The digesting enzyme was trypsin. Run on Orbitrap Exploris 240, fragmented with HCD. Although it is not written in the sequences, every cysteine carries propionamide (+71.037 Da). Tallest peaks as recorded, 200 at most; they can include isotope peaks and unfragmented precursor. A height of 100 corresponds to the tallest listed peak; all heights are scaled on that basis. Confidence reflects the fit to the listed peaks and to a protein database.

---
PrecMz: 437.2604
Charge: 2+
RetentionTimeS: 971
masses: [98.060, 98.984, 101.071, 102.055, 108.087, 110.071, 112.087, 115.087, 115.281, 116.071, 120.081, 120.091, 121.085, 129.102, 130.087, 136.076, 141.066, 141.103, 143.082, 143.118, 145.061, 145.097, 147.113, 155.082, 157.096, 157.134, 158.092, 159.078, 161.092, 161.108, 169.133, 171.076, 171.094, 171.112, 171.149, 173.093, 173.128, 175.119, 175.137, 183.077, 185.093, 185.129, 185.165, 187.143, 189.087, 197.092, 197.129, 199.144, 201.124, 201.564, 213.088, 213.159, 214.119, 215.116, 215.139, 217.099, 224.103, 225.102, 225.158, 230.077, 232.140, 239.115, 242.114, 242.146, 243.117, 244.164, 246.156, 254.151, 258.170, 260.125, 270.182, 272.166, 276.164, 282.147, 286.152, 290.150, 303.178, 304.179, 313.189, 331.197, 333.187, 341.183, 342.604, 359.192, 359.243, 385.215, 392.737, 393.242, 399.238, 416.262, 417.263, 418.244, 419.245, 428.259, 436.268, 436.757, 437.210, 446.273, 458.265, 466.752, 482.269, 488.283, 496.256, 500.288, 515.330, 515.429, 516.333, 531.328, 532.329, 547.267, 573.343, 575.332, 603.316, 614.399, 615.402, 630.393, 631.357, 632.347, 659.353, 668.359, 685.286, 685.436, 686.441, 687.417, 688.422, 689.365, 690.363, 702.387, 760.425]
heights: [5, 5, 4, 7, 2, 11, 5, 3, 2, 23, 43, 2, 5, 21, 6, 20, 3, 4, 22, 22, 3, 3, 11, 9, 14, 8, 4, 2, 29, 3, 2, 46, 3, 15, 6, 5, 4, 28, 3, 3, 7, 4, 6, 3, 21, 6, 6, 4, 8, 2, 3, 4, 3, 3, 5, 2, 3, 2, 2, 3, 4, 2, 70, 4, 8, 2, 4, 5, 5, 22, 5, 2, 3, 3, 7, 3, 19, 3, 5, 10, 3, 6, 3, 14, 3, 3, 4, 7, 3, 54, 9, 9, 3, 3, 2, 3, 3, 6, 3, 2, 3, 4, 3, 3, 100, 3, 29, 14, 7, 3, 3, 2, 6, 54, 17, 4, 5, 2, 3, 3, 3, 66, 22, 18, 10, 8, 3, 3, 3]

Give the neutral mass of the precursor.
Using (m/z − 1.00728) × 2, the mass is 872.506 Da.

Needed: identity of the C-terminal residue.
R, arginine.

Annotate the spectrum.
Imm-R-NH3 112.09
int. AV-CO 143.12
int. TA-CO 145.10
int. TA-H2O 155.08
int. IA-CO 157.13
y1-NH3 158.09
a2 161.09
b2-H2O 171.08
int. AV 171.11
int. VV-CO 171.15
int. TA 173.09
y1 175.12
int. IA 185.13
int. VI-CO 185.17
b2 189.09
int. VV 199.14
int. VI 213.16
y2-NH3 215.12
y2 232.14
b3-H2O 242.11
b3-H2O M+1 243.12
y5++ 258.17
b3 260.13
int. AVV 270.18
y3-NH3 286.15
y3 303.18
y3 M+1 304.18
a4 331.20
b4-H2O 341.18
b4 359.19
y4-NH3 399.24
y4 416.26
y4 M+1 417.26
parent-H2O++ 428.26
b5 458.27
y5 515.33
y5 M+1 516.33
y6 614.40
y6 M+1 615.40
y7 685.44
y7 M+1 686.44

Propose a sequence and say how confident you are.
STAVVIAGR
Confidence: 99%

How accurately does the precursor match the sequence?
-2.0 ppm, based on a calculated m/z of 437.2613.

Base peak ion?
m/z 515.330 corresponds to y5, i.e. the last 5 residues (VIAGR), charge 1+.

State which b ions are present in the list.
b2, b3, b4 and b5.

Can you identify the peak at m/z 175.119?
m/z: 175.119 | Ion: y1 | Description: the last residue (R), charge 1+